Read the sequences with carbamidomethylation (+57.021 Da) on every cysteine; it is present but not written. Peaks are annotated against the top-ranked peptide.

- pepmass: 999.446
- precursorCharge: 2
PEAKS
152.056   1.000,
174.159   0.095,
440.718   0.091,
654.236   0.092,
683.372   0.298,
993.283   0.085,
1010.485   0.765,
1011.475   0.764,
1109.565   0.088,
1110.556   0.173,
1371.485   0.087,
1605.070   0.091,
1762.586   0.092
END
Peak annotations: {"y6": 683.372, "y9 +PDD": 1010.485, "y10 +V": 1109.565, "PDDPDN internal": 654.236}
Interpretation: EGEEESEVVPDDPDNPLK
Probability correct: 60%

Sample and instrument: Organism of origin: Caenorhabditis elegans. Experimental condition: material: whole worm lysate, RNA bait pulldown; time: gravid adult; medium: NGM plates with E. coli HB101. The proteins had been digested by trypsin. Instrument used: Q Exactive. Where isotope peaks gave a fragment's charge, it was converted to its singly charged m/z.